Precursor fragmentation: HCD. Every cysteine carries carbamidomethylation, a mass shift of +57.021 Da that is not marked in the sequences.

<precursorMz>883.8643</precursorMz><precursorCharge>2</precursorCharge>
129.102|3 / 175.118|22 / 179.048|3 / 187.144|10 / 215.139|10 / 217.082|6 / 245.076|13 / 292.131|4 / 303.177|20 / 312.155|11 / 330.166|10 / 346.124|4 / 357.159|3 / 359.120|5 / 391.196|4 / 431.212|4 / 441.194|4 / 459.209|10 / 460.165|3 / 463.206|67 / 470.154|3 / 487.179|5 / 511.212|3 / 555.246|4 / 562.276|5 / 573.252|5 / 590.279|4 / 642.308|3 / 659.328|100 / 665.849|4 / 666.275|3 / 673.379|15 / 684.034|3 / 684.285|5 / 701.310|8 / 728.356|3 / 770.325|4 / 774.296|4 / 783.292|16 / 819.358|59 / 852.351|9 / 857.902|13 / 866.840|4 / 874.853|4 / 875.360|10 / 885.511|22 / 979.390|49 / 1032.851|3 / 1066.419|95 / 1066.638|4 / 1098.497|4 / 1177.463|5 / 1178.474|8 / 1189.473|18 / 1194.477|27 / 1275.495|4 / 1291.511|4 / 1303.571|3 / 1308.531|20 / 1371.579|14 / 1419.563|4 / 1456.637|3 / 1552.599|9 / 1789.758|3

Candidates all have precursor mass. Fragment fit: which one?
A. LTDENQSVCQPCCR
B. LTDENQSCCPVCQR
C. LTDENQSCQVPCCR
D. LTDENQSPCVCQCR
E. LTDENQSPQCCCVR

Option B. Tally of matched b and y ions: 11 for A, 16 for B, 12 for C, 12 for D and 11 for E.

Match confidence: high
Annotated peaks: [(175.118, "y1"), (303.177, "y2"), (463.206, "y3"), (562.276, "y4"), (659.328, "y5"), (819.358, "y6"), (979.390, "y7"), (1066.419, "y8"), (1194.477, "y9"), (1308.531, "y10"), (1552.599, "y12"), (215.139, "b2"), (330.166, "b3"), (459.209, "b4"), (573.252, "b5"), (701.310, "b6"), (642.308, "y5-NH3"), (1177.463, "y9-NH3"), (1291.511, "y10-NH3"), (1419.563, "y11-H2O"), (312.155, "b3-H2O"), (441.194, "b4-H2O"), (555.246, "b5-H2O"), (684.285, "b6-NH3"), (770.325, "b7-H2O"), (187.144, "a2"), (431.212, "a4"), (874.853, "prec-H2O++"), (875.360, "prec-NH3++"), (217.082, "int TD"), (245.076, "int DE"), (346.124, "int TDE"), (357.159, "int CPV"), (359.120, "int DEN"), (460.165, "int TDEN"), (487.179, "int DENQ")]